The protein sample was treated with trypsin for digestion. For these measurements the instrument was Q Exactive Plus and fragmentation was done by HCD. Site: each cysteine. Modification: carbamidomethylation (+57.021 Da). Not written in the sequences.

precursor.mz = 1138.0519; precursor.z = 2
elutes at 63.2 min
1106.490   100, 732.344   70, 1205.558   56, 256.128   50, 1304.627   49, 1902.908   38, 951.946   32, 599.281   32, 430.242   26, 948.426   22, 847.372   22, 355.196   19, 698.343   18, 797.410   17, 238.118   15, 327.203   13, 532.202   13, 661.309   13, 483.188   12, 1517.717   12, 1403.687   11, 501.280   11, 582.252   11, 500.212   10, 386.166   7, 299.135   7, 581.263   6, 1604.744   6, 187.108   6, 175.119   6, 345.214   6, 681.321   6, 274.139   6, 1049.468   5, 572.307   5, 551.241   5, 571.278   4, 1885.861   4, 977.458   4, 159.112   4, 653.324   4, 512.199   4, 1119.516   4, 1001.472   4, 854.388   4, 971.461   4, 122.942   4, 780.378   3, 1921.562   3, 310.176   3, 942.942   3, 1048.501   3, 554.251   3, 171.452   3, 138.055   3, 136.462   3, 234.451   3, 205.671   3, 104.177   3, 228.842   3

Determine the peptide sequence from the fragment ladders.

Precursor m/z 1138.0519 at 2+ works out to 2274.089 Da neutral mass.

y ladder, starting at 19.018 for water plus a proton, read from the C-terminus:
y1 175.119: +156.101 = R
y(n) 430.242: +255.123 = residues left unassigned
y(n) 501.280: +71.038 = A
y(n) 661.309: +160.029 = C(+57.02)
y(n) 732.344: +71.035 = A
y(n) 847.372: +115.028 = a mass that would fit D
y(n) 948.426: +101.054 = T
y(n) 1049.468: +101.042 = T
y(n) 1106.490: +57.022 = G
y(n) 1205.558: +99.068 = V
y(n) 1304.627: +99.069 = V
y(n) 1403.687: +99.060 = V
y(n) 1517.717: +114.030 = N
y(n) 1604.744: +87.027 = S
Gap between the last y ion and the whole peptide (MH+): 670.35 = residues left unassigned

With a proton (1.007) as the starting point, the b ladder from the N-terminus reads:
b2 187.108: +186.101 = a gap that may be S + V (this step gives no order)
b3 274.139: +87.031 = S

Across the two ladders, b 274.139 to the complement of y 1604.744: 397.22 = residues left unassigned

Combined: (186.101 Da)S(397.22 Da)SNVVVGTT(115.028 Da)ACA(255.123 Da)R. These steps give only the mass of each gap.

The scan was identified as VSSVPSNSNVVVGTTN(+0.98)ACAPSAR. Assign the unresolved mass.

VS weighs 186.100, for the gap of 186.101.
VPSN weighs 397.196, for the gap of 397.22.
N(+0.98) weighs 115.027, for the gap of 115.028.
PSA weighs 255.122, for the gap of 255.123.
Total: 2274.091 Da calculated, 2274.089 Da from the precursor.

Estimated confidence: very high, 99%
Fragment ions:
159.112 a2
175.119 y1
187.108 b2
256.128 b3-H2O
274.139 b3
299.135 internal-PSN
355.196 b4-H2O
386.166 internal-PSNS
430.242 y4
500.212 internal-PSNSN
501.280 y5
599.281 internal-PSNSNV
653.324 b7-H2O
661.309 y6
732.344 y7
847.372 y8
854.388 b9-H2O
942.942 y19-H2O++
948.426 y9
951.946 y19++
1001.472 y20++
1049.468 y10
1106.490 y11
1205.558 y12
1304.627 y13
1403.687 y14
1517.717 y15
1604.744 y16
1885.861 y19-NH3
1902.908 y19